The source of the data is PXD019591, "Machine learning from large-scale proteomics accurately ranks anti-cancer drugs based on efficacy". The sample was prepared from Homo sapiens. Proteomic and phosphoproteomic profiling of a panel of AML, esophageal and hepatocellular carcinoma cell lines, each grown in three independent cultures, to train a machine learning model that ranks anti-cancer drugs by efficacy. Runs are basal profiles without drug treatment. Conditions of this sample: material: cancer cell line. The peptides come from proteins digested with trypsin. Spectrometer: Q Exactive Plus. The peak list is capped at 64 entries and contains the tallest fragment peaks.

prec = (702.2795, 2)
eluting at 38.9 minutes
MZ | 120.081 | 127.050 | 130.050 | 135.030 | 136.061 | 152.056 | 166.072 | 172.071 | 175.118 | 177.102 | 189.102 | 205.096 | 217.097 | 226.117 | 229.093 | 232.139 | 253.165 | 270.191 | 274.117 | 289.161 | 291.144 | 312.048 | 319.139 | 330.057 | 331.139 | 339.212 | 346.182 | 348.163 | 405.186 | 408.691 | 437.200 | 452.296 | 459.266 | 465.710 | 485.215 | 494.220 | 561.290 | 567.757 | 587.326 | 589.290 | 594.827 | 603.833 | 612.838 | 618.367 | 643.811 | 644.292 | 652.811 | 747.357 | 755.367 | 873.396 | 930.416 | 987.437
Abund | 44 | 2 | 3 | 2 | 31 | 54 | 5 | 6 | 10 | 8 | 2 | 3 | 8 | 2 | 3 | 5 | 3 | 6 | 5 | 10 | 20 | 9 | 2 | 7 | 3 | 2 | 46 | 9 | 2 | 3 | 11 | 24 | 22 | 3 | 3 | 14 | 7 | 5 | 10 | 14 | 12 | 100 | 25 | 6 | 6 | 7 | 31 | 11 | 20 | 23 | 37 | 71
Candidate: GGGFGGGS(ph)C(cam)QLGGGR
Confidence in the match: secure
Calculated mass: 1402.5449 Da
Matched intensity: 47%
Bonds covered: 9 of 14
Taxon: Homo sapiens
Measured neutral mass: 1402.544 Da
Residues whose order the peaks leave open: G5-S8
Ion assignments: 120.081 [F immonium] | 172.071 [b3+] | 175.118 [y1+] | 177.102 [internal-GF-CO] | 205.096 [internal-GF] | 232.139 [y2+] | 289.161 [y3+] | 291.144 [a4+] | 319.139 [b4+] | 346.182 [y4+] | 408.691 [y8-H3PO4++] | 437.200 [y9-H3PO4++] | 459.266 [y5+] | 465.710 [y10-H3PO4++] | 494.220 [y11-H3PO4++] | 567.757 [y12-H3PO4++] | 587.326 [y6+] | 747.357 [y7+] | 873.396 [y9-H3PO4+] | 930.416 [y10-H3PO4+] | 987.437 [y11-H3PO4+]